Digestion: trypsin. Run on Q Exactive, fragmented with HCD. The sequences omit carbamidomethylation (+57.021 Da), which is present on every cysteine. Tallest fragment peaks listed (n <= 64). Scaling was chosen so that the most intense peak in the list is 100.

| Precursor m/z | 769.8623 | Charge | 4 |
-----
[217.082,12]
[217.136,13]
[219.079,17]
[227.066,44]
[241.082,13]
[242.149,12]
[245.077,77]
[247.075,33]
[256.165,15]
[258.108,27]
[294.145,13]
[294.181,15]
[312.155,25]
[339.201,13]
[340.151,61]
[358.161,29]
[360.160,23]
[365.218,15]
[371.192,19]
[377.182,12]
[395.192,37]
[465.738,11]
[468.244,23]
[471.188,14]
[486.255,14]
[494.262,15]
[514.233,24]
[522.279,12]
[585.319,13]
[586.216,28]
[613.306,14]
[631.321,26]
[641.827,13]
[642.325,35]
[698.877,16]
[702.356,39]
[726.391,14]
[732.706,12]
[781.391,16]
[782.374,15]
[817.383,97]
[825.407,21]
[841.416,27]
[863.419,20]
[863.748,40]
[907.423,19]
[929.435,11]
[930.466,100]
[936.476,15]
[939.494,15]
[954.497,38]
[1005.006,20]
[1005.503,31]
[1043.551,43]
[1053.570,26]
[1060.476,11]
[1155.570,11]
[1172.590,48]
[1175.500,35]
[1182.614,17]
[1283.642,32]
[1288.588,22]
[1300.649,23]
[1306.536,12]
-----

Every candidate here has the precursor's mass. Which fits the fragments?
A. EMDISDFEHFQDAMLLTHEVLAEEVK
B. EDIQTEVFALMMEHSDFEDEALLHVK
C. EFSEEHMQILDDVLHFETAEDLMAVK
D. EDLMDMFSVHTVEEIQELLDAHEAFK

D: EDLMDMFSVHTVEEIQELLDAHEAFK. Looking at matched b and y ions, we get 2 for A, 3 for B, 0 for C and 19 for D.

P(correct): 0.99
Matched peaks: 294.181 [y(2)+]; 365.218 [y(3)+]; 494.262 [y(4)+]; 631.321 [y(5)+]; 702.356 [y(6)+]; 817.383 [y(7)+]; 930.466 [y(8)+]; 465.738 [y(8)++]; 1043.551 [y(9)+]; 522.279 [y(9)++]; 1172.590 [y(10)+]; 1300.649 [y(11)+]; 936.476 [y(16)++]; 1005.006 [y(17)++]; 781.391 [y(20)+++]; 863.419 [y(22)+++]; 245.077 [b(2)+]; 358.161 [b(3)+]; 1306.536 [b(11)+]; 613.306 [y(5)-H2O+]; 1155.570 [y(10)-NH3+]; 641.827 [y(11)-H2O++]; 227.066 [b(2)-H2O+]; 340.151 [b(3)-H2O+]; 471.188 [b(4)-H2O+]; 586.216 [b(5)-H2O+]; 217.082 [a(2)+]; 219.079 [int(MD-CO)]; 242.149 [int(IQ)]; 247.075 [int(MD)]; 258.108 [int(QE)]; 360.160 [int(DLM)]; 371.192 [int(EIQ)]; 863.748 [y(22)+++ isotope]; 1005.503 [y(17)++ isotope]